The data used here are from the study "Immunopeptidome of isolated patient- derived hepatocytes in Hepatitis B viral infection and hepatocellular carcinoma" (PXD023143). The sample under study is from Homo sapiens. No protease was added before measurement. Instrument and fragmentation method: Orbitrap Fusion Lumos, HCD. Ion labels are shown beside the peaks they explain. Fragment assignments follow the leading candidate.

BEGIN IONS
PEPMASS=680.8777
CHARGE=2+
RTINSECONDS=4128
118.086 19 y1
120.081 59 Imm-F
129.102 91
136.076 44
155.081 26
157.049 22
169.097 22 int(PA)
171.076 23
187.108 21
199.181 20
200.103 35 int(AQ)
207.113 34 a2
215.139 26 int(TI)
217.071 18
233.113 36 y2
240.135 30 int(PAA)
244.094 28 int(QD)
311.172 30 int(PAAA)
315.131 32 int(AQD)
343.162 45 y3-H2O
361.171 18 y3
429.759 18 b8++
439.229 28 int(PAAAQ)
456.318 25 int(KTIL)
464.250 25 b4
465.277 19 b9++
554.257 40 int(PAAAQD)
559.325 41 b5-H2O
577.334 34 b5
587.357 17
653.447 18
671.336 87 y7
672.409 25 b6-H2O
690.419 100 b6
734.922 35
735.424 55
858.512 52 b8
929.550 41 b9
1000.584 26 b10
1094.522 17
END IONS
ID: SFKTILPAAAQDV (confidence 99%)
Modified residues: none | Chemical formula: C62H101N15O19 | Monoisotopic mass: 1359.7398 Da | Error: +0.8 ppm | Backbone bonds with an ion: 8 of 12 | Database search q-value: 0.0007 | Protein match: Dolichyl-diphosphooligosaccharide--protein glycosyltransferase subunit 1 (RPN1, P04843) | Location: 279-291 | Taxon: Homo sapiens | Neutral mass: 1359.741 Da | Order not shown by the fragments: S1-T4, P7-A8